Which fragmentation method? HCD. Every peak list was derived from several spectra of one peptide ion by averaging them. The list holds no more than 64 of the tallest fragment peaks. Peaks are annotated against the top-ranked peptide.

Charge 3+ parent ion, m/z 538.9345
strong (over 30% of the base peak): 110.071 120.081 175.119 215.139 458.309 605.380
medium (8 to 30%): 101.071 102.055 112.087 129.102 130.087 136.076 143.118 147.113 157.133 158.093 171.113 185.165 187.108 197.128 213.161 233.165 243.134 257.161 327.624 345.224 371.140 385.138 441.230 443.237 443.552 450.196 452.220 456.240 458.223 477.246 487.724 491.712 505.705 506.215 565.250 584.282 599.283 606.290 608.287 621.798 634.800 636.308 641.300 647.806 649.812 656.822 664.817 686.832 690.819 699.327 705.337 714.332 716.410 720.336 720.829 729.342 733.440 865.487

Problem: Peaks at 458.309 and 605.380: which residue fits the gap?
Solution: The gap equals 147.071 and corresponds to phenylalanine (F), which has a residue mass of 147.068.

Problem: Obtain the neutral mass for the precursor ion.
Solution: The expression (m/z − 1.00728) × 3 evaluates to 1613.782 Da.

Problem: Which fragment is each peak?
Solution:
175.119: y1 +R
345.224: y3 +AV
458.309: y4 +I
605.380: y5 +F
733.440: y6 +Q
636.308: y11++
686.832: y12++ +T
458.223: y12+++
243.134: b2 +LE
158.093: y1-NH3
257.161: y2-NH3
716.410: y6-NH3
599.283: y10-NH3++
215.139: a2
101.071: immonium Q
102.055: immonium E
112.087: immonium R-NH3
120.081: immonium F

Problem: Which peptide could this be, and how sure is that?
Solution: LETGNESLQFIAVR plus a potassium ion in place of a proton (+37.956 Da), site not determined - 99%